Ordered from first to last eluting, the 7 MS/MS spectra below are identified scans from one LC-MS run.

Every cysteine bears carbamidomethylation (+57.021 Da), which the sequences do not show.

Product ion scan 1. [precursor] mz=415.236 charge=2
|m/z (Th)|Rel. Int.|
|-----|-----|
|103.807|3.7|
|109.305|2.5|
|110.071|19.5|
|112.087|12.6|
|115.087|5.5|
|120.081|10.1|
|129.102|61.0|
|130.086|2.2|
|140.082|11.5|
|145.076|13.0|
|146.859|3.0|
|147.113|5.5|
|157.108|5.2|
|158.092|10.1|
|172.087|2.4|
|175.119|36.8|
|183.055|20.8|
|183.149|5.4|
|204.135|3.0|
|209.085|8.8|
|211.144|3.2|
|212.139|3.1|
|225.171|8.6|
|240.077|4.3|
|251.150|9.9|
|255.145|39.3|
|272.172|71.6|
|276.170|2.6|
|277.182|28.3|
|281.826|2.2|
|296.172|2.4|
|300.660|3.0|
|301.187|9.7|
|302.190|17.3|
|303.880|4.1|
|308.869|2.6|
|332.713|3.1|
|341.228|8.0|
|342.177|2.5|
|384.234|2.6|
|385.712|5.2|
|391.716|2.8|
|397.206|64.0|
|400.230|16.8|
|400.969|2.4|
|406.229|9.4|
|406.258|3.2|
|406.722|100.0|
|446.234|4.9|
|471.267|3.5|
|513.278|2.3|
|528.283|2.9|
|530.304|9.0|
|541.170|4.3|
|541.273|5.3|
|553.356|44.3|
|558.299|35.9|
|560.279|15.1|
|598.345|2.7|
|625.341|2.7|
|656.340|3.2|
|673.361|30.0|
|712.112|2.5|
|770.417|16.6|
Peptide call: RLNSSPR [very strong]
Formula: C33H60N14O11; Calculated monoisotopic mass: 828.4566 Da; Share of listed intensity explained: 46%; Backbone bonds with an ion: 6 of 6
Explained peaks:
112.087	Imm-R-NH3
157.108	y1-H2O
158.092	y1-NH3
175.119	y1
255.145	y2-NH3
272.172	y2
342.177	y3-NH3
384.234	b3
406.229	p-H2O++
406.722	p-NH3++
446.234	y4
471.267	b4
530.304	a5
541.273	b5-NH3
558.299	b5
560.279	y5
656.340	y6-NH3
673.361	y6

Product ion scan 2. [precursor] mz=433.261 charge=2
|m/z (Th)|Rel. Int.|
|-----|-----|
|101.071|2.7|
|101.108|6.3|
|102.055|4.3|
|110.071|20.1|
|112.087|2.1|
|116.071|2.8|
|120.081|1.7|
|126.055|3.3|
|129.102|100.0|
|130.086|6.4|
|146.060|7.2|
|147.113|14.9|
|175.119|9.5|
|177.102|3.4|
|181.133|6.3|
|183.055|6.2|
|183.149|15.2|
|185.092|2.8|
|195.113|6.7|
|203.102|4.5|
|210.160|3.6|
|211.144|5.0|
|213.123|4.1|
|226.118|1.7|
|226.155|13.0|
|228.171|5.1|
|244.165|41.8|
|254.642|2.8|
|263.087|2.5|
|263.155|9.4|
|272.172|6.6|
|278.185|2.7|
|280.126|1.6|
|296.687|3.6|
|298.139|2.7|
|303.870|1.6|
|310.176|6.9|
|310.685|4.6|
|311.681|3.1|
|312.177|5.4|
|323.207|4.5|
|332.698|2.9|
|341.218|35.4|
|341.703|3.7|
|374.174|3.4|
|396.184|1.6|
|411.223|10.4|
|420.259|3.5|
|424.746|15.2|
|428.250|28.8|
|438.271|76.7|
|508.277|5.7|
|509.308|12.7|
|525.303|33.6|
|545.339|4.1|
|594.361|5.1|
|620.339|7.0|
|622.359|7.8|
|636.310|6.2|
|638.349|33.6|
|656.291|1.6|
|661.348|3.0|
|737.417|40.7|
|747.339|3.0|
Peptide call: KVEAPPPK [very strong]
Formula: C40H68N10O11; Calculated monoisotopic mass: 864.5069 Da; Share of listed intensity explained: 78%; Backbone bonds with an ion: 7 of 7
Explained peaks:
101.108	a1
102.055	Imm-E
129.102	y1-H2O
130.086	y1-NH3
147.113	y1
195.113	internal PP
210.160	b2-H2O
211.144	b2-NH3
226.155	y2-H2O
228.171	b2
244.165	y2
254.642	b5-NH3++
263.155	b5++
280.126	internal EAP-H2O
298.139	internal EAP
311.681	b6++
323.207	y3-H2O
341.218	y3
411.223	b4-NH3
420.259	y4-H2O
424.746	p-NH3++
428.250	b4
438.271	y4
508.277	b5-NH3
509.308	y5
525.303	b5
594.361	a6
620.339	y6-H2O
622.359	b6
638.349	y6
737.417	y7

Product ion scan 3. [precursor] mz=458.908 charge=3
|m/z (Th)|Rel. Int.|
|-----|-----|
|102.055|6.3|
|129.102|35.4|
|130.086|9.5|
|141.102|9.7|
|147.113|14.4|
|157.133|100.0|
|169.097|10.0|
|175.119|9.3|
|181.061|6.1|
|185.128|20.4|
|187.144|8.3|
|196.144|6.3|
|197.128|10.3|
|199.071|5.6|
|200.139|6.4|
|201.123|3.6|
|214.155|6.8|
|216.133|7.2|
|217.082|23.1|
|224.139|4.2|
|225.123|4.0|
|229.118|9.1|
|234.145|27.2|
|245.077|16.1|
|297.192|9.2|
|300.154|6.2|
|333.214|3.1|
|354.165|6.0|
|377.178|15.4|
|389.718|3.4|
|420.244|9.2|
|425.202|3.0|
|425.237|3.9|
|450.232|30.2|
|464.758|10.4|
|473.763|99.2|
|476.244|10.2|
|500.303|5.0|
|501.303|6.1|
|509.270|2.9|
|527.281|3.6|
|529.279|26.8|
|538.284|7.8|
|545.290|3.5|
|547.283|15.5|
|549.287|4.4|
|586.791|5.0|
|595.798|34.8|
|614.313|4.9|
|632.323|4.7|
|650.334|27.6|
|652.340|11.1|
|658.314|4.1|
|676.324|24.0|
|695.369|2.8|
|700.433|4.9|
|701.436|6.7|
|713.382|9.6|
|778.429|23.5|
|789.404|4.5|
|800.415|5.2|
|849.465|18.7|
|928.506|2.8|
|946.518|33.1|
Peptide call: ALDEPAKTESVSK [very strong]
Formula: C58H99N15O23; Calculated monoisotopic mass: 1373.7038 Da; Share of listed intensity explained: 75%; Backbone bonds with an ion: 12 of 12
Explained peaks:
102.055	Imm-E
129.102	y1-H2O
130.086	y1-NH3
141.102	internal PA-CO
147.113	y1
157.133	a2
169.097	internal PA
185.128	b2
199.071	internal ES-H2O
200.139	internal AK
201.123	internal LD-CO
216.133	y2-H2O
217.082	internal ES
229.118	internal LD
234.145	y2
245.077	internal DE
297.192	internal PAK
300.154	b3
333.214	y3
389.718	y7++
420.244	y4
425.237	y8++
464.758	y9-H2O++
473.763	y9++
527.281	internal PAKTE
529.279	y10-H2O++
538.284	y10++
549.287	y5
586.791	y11-H2O++
595.798	y11++
614.313	internal PAKTES
632.323	y6-H2O
650.334	y6
652.340	y12++
778.429	y7
849.465	y8
928.506	y9-H2O
946.518	y9

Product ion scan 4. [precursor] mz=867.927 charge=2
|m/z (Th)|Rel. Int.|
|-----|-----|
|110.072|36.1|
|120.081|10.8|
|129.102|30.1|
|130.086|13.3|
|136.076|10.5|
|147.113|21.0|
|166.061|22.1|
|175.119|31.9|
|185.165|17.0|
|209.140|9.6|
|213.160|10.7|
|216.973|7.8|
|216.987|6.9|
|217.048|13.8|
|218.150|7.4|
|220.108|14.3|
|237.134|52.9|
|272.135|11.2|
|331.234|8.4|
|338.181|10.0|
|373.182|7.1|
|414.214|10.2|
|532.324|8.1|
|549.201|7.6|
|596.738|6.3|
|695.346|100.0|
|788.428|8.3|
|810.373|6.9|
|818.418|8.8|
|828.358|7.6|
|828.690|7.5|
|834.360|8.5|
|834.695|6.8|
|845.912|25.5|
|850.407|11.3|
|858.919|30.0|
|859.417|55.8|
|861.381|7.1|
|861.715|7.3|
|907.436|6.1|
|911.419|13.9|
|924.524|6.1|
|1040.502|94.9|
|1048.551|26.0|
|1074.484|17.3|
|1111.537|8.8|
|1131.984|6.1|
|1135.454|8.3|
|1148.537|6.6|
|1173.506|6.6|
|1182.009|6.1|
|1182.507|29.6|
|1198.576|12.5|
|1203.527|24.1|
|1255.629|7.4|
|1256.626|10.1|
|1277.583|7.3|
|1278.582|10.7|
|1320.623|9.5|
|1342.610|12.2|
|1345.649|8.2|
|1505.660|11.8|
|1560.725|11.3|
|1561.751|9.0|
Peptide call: LVYREYTDASFTNR [very strong]
Formula: C77H115N21O25; Calculated monoisotopic mass: 1733.8373 Da; Share of listed intensity explained: 49%; Backbone bonds with an ion: 10 of 13
Explained peaks:
120.081	Imm-F
136.076	Imm-Y
175.119	y1
185.165	a2
213.160	b2
272.135	y2-NH3
373.182	y3-NH3
532.324	b4
695.346	y6
810.373	y7
858.919	p-H2O++
859.417	p-NH3++
911.419	y8
1040.502	b8
1074.484	y9
1111.537	b9
1198.576	b10
1203.527	y10
1342.610	y11-NH3
1345.649	b11
1505.660	y12-NH3
1560.725	b13

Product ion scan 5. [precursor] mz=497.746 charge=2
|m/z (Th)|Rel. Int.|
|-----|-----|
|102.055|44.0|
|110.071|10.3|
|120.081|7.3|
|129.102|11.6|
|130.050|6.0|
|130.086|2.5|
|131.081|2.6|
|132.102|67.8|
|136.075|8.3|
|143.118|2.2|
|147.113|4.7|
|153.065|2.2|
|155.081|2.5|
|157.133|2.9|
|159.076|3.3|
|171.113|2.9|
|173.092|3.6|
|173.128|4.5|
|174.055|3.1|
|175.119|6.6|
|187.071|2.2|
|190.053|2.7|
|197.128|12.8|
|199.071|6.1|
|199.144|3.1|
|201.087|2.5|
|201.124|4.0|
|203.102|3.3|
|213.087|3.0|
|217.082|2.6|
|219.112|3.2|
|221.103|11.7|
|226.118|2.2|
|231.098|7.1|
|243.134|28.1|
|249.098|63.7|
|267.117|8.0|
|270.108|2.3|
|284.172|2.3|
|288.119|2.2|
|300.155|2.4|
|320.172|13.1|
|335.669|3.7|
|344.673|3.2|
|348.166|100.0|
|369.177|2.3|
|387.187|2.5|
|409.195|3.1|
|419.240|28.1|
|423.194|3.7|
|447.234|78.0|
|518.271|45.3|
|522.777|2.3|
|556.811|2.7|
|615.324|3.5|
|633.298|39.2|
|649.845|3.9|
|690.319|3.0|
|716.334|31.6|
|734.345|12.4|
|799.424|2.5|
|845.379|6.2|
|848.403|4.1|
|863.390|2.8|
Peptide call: (-17.03)-QHVVADTEL [very strong]
Formula: C43H67N11O16; Calculated monoisotopic mass: 993.4767 Da; Share of listed intensity explained: 81%; Backbone bonds with an ion: 7 of 8
Explained peaks:
102.055	Imm-E
110.071	Imm-H
132.102	y1
143.118	internal VA-CO
159.076	internal AD-CO
171.113	internal VA
187.071	internal AD
199.071	internal DT-H2O
199.144	internal VV
203.102	internal TE-CO
213.087	internal TE-H2O
217.082	internal DT
221.103	a2
231.098	internal TE
243.134	y2-H2O
249.098	b2
270.108	internal ADT-H2O
288.119	internal ADT
320.172	a3
348.166	b3
387.187	internal VADT
419.240	a4
423.194	b8-H2O++
447.234	b4
518.271	b5
633.298	b6
716.334	b7-H2O
734.345	b7
845.379	b8-H2O
863.390	b8

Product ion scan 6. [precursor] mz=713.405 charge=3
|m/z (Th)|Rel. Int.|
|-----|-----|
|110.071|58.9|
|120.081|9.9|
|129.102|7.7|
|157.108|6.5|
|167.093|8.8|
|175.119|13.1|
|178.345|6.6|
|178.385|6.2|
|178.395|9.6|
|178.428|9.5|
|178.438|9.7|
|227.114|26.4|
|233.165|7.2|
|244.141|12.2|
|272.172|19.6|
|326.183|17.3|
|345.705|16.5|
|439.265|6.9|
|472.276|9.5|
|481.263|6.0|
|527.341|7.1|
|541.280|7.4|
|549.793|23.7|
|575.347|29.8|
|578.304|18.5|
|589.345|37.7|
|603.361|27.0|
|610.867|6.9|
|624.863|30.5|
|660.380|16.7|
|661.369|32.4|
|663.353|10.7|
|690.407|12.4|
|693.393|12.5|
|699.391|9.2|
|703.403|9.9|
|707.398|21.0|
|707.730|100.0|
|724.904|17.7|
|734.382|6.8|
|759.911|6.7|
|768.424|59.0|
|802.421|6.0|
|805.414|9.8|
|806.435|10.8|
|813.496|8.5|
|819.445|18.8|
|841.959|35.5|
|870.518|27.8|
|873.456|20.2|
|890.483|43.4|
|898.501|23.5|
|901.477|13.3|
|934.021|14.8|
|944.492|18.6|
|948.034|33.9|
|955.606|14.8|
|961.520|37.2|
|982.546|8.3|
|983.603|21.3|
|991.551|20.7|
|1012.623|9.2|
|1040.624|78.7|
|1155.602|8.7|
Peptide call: SRVLFPLGLGHAAEYVRPR [very strong]
Formula: C98H156N30O24; Calculated monoisotopic mass: 2137.1909 Da; Share of listed intensity explained: 82%; Backbone bonds with an ion: 15 of 18
Explained peaks:
110.071	Imm-H
120.081	Imm-F
157.108	y1-H2O
175.119	y1
227.114	b2-NH3
244.141	b2
272.172	y2
326.183	b3-NH3
345.705	y5++
439.265	b4-NH3
481.263	y8++
527.341	y4
541.280	y9-NH3++
549.793	y9++
578.304	y10++
589.345	b11++
603.361	b5
624.863	b12++
660.380	b13++
663.353	y12++
690.407	y5
707.398	p-H2O+++
707.730	p-NH3+++
724.904	b14++
759.911	y14-NH3++
768.424	y14++
802.421	y6-NH3
806.435	b15++
813.496	b7
819.445	y6
841.959	y15++
870.518	b8
873.456	y7-NH3
890.483	y7
898.501	y16++
934.021	b17++
944.492	y8-NH3
948.034	y17++
955.606	a9
961.520	y8
982.546	b18++
983.603	b9
1012.623	a10
1040.624	b10
1155.602	y10

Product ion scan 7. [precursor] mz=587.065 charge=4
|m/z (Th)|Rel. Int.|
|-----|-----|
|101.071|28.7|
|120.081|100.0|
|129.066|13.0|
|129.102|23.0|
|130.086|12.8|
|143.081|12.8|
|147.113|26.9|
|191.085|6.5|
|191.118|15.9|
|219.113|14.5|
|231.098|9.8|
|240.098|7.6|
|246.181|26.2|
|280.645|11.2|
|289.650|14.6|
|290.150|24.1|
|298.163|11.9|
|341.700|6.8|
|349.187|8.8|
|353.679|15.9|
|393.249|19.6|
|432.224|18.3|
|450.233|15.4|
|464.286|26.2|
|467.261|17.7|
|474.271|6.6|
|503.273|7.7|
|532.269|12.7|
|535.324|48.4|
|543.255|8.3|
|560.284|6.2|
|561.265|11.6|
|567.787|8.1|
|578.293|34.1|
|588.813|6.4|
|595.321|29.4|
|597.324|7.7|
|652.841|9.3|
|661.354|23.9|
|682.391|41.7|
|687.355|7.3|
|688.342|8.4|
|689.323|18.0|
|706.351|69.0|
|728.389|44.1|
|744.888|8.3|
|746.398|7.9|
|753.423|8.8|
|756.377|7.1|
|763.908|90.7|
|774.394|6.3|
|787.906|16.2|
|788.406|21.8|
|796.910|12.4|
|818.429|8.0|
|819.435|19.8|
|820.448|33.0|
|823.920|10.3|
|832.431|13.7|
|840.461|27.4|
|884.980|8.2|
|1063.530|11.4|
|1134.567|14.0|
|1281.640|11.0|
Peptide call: KGYTQQLAFRQPSSAFAAFVK [very strong]
Formula: C109H165N29O29; Calculated monoisotopic mass: 2344.2328 Da; Share of listed intensity explained: 83%; Backbone bonds with an ion: 16 of 20
Explained peaks:
101.071	Imm-Q
120.081	Imm-F
129.102	y1-H2O
130.086	y1-NH3
143.081	internal AA
147.113	y1
191.118	internal AF-CO
219.113	internal AF
246.181	y2
280.645	b5-H2O++
289.650	b5++
290.150	internal AFA
341.700	y6++
349.187	b3
353.679	b6++
393.249	y3
432.224	b4-H2O
450.233	b4
464.286	y4
503.273	internal AFRQ
535.324	y5
560.284	b5-H2O
561.265	b5-NH3
578.293	b5
588.813	b10-NH3++
597.324	b10++
652.841	b11-NH3++
661.354	b11++
682.391	y6
688.342	b6-H2O
689.323	b6-NH3
706.351	b6
728.389	y13++
744.888	b13-NH3++
753.423	y7
763.908	y14++
787.906	b14-H2O++
788.406	b14-NH3++
796.910	b14++
819.435	b7
820.448	y15++
823.920	b15-NH3++
832.431	b15++
840.461	y8

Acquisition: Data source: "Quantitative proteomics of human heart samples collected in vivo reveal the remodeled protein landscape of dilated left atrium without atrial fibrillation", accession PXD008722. This sample is of Homo sapiens origin. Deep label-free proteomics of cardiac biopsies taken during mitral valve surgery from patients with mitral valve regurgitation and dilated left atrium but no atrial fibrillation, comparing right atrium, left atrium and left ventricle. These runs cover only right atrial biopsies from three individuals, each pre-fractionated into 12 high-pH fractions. Proteolytic enzyme: trypsin. Tandem mass spectra were obtained on Q Exactive by means of HCD fragmentation.